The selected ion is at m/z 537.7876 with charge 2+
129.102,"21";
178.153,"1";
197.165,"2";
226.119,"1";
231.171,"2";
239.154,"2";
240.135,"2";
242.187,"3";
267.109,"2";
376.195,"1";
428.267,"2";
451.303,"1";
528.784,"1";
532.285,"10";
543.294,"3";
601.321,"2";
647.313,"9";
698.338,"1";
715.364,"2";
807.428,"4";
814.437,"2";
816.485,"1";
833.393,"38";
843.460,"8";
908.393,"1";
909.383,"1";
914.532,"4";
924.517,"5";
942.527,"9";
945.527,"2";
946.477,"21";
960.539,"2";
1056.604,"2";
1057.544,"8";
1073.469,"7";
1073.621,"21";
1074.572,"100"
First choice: KLWDGVSNR, 99%
Molecular formula: C47H75N15O14; Calculated monoisotopic mass: 1073.5618 Da; Mass error: -1.1 ppm; Backbone bonds with an ion: 5 of 8; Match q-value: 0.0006; From protein: Cleavage stimulation factor subunit 1 (CSTF1, Q05048); Position in protein: 287-295; Species: Homo sapiens; Precursor neutral mass: 1073.561 Da
Interpreted peaks: b2 = 242.187, y3 = 376.195, b3 = 428.267, p-H2O 2+ = 528.784, y5 = 532.285, b4 = 543.294, y6 = 647.313, y7 = 833.393, y8 = 946.477, p = 1074.572
Looks chimeric with: KETELNKVI/2 at m/z 537.31, with y2 = 231.171, b5 = 601.321, b6 = 715.364, y7 = 816.485, b7 = 843.460, b8 = 942.527, y8 = 945.527

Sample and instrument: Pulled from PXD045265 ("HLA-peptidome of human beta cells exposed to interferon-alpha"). Derived from Homo sapiens. Sample details: strain: ECN90 beta-cell line; material: pancreatic beta cells; treatment: interferon-alpha; fraction: odd HPLC fractions pool. The analysis was done without digesting the sample with a protease. Instrument = Q Exactive HF.